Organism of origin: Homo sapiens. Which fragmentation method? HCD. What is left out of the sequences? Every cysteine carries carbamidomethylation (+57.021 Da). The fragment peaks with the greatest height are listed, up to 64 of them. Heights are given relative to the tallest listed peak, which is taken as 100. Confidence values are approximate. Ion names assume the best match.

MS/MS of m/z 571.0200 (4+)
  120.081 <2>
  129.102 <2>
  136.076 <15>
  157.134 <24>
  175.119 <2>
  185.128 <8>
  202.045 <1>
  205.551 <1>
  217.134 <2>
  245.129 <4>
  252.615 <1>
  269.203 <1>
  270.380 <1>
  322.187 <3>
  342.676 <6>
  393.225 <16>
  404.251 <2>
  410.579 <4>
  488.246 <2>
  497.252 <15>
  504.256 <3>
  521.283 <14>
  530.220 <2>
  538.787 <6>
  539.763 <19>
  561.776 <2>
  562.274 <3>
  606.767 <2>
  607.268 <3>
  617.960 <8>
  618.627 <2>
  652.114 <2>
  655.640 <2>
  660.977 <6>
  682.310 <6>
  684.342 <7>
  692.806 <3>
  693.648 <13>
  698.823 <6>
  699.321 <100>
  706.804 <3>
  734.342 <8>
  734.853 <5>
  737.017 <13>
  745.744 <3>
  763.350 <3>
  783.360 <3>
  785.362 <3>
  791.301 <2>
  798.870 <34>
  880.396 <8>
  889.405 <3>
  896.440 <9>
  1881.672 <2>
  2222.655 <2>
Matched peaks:
y1 +R	175.12
y2 +F	322.19
y3 +A	393.23
y4 +Q	521.28
y5 +Y	684.34
y5++	342.68
y15+++	617.96
y16+++ +E	660.98
y17+++ +D	699.32
y18+++ +L	737.02
b2 +AL	185.13
b12++	698.82
b13++ +A	734.34
b14++ +E	798.87
b15++ +Y	880.40
y4-NH3	504.26
a2	157.13
internal DEER	530.22
F immonium	120.08
Y immonium	136.08
Ranked matches:
1) ALDEERPGRQEDAEYQAFR picked at isotope +1 | probable
PTMs: none | Calculated monoisotopic mass: 2279.0567 Da | Share of listed intensity explained: 68% | Protein: Zinc finger CCCH-type with G patch domain-containing protein (ZGPAT, Q8N5A5) | Residues: 65-83 | Protein's organism: Homo sapiens | Measured neutral mass: 2280.051 Da (M+1 peak)